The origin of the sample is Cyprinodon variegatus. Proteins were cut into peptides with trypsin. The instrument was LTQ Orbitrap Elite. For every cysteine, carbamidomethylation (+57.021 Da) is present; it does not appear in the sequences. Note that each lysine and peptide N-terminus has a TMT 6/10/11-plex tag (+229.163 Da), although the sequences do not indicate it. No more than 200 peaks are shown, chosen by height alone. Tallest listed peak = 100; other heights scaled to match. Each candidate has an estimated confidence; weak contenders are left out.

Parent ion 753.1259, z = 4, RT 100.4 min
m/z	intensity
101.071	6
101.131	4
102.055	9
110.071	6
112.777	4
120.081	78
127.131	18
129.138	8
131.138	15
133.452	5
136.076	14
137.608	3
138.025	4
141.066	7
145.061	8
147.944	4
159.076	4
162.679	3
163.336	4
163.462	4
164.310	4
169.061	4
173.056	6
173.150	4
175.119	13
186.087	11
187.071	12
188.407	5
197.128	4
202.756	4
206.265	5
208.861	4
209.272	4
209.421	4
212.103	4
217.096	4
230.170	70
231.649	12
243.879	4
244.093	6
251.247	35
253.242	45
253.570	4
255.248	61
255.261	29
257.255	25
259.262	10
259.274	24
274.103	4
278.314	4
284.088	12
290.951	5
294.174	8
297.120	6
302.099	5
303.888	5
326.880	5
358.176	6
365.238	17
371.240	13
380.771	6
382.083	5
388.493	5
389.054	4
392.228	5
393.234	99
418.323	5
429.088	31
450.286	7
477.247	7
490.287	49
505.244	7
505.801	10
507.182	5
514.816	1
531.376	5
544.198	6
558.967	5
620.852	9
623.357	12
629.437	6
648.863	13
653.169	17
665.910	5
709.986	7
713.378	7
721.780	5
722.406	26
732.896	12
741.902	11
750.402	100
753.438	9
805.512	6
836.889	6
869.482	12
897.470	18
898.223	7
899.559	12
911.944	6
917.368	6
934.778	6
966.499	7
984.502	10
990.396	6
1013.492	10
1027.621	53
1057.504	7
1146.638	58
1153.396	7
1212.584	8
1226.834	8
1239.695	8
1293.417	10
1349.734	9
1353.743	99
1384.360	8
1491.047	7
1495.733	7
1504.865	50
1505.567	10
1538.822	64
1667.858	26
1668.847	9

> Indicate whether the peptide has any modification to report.
The answer is no.

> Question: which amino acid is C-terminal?
Arginine, R.

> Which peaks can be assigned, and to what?
y1 at 175.119, y3 at 371.240, y6 at 899.559, y6(2+) at 450.286, y7 at 1027.621, y9 at 1239.695, y10(2+) at 648.863, y11 at 1353.743, y13 at 1538.822, y14 at 1667.858, y18(2+) at 1013.492, b1 at 393.234, b2 at 490.287, b4 at 750.402, b5 at 897.470, b6 at 984.502, y7-NH3(2+) at 505.801, y12-NH3(2+) at 732.896, y16-NH3(2+) at 911.944, b6-H2O at 966.499, a1 at 365.238, a4 at 722.406, SG internal at 145.061, GE-CO internal at 159.076, GE-H2O internal at 169.061, GD internal at 173.056, GQ internal at 186.087, GE internal at 187.071, PV internal at 197.128, GGP internal at 212.103, DQ internal at 244.093, SGE internal at 274.103, EGD-H2O internal at 284.088, EGD internal at 302.099, PPY internal at 358.176, PPYF internal at 505.244, immonium Q at 101.071, immonium E at 102.055, immonium F at 120.081, immonium Y at 136.076, intact tag at 230.170, reporter ion at 127.131, reporter ion at 129.138, reporter ion at 131.138

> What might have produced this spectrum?
YPPYFSGEGDEGQGGPDQGNKPVR
Confidence: 99%